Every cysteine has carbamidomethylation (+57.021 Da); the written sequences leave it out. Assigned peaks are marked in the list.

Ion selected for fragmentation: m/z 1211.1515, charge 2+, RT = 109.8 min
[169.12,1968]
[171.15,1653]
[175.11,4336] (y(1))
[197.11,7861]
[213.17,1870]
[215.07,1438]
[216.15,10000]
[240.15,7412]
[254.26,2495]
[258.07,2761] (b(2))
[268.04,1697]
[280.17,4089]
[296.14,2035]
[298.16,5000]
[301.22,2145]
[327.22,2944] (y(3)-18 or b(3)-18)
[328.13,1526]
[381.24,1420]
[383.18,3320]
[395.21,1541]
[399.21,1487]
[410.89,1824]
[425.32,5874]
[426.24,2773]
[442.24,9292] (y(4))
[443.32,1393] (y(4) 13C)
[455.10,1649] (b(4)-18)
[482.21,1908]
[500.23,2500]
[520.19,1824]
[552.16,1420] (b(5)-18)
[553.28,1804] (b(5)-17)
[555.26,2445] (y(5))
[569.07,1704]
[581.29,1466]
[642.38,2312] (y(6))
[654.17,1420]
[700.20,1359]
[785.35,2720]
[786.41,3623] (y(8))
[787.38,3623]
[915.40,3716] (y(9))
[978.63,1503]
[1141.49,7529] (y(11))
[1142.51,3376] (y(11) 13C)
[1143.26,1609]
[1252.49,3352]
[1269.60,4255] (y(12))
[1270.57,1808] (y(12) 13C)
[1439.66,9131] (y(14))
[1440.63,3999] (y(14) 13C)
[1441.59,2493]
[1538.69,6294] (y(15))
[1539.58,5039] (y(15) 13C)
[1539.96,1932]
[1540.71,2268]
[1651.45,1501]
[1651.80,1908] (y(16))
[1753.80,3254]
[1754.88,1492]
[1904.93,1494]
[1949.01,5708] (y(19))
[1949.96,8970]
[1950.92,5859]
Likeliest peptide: EQSKPVTIVGLQPEEGSSIPGIR
P(correct): 0.99
Other contenders: -
Modifications: none | Elemental formula: C105H177N29O36 | Monoisotopic mass: 2420.2911 Da | Backbone bonds with an ion: 13 of 22 | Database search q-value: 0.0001 | Protein: Cysteine synthase B (cysM, P16703) | Taxon: Escherichia coli | Neutral mass: 2420.288 Da | Residues whose order the peaks leave open: E1-Q2, S3-K4, P5-T7, G10-L11, P13-E14, G16-S17, P20-I22

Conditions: Organism of origin: Escherichia coli. Conditions of this sample: material: cells. Protease: trypsin. Source instrument: Orbitrap Fusion Lumos. The fragment scans are low resolution (about ±0.5 m/z).